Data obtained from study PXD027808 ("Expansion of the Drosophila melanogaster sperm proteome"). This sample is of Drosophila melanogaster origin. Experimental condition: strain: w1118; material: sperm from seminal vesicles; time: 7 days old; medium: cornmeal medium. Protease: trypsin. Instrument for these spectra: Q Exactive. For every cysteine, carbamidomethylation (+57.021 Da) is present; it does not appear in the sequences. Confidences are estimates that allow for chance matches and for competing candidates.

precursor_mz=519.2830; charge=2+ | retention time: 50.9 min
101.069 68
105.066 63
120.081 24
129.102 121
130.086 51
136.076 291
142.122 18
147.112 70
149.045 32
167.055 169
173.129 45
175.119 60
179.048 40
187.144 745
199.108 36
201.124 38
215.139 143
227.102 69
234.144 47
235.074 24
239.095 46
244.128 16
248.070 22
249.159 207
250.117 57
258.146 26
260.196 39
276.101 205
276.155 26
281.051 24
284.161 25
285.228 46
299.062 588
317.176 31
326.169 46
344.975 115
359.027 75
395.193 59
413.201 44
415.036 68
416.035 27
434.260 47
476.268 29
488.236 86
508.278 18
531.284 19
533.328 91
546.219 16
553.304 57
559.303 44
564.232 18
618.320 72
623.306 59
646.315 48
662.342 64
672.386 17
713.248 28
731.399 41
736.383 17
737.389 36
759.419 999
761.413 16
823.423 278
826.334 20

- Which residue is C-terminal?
  It is lysine (K).

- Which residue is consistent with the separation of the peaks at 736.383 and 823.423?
  Observed difference: 87.040. Matching residue: serine (S). Residue mass: 87.032.

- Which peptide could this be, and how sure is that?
  TLSLM[Oxidation]SEIK
Conf.: 99%

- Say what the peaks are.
  129.102 y1-H2O, 130.086 y1-NH3, 147.112 y1, 187.144 a2, 215.139 b2, 260.196 y2, 284.161 b3-H2O, 476.268 y4, 559.303 y5-CH4SO, 623.306 y5, 672.386 y6-CH4SO, 736.383 y6, 759.419 y7-CH4SO, 823.423 y7

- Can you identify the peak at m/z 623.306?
  At m/z 623.306 the ion is y5, which denotes the last 5 residues (MSEIK), charge 1+.